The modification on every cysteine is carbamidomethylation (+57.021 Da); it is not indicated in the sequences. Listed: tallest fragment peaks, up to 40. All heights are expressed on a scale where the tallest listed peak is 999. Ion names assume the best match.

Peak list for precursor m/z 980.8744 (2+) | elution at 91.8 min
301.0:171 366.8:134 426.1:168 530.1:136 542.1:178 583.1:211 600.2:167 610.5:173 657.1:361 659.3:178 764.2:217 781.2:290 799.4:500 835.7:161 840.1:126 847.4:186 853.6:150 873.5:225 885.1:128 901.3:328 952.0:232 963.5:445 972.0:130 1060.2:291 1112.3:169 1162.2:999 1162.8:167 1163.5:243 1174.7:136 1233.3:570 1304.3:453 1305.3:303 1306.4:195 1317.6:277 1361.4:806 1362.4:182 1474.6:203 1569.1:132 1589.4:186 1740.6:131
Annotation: y5 at 542.1, y10 at 901.3, y13 at 1162.2, y14 at 1233.3, y15 at 1304.3, y16 at 1361.4, y17 at 1474.6, y18 at 1589.4, b3 at 301.0, b6 at 600.2, b7 at 657.1, b12 at 1060.2, b6-NH3 at 583.1, b9-H2O at 781.2, prec-H2O^2+ at 972.0
Possible sequences:
1. NDAADLGAAGGM(+15.99)GGMGGM(+15.99)GGMM - 0.60
2. NDAADLGAAGGM(+15.99)GGMGGMGGM(+15.99)M - 0.35
From protein: Chaperonin GroEL (groEL, P0A6F7)
Organism: Escherichia coli
Measured neutral mass: 1959.734 Da

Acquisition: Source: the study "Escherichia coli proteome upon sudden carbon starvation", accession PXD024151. The biological material was derived from Escherichia coli. Sample conditions: material: cells. The protease used was trypsin. How were the spectra acquired? On LTQ Orbitrap Elite, using CID. Fragment masses are of low resolution, good to about 0.5 m/z.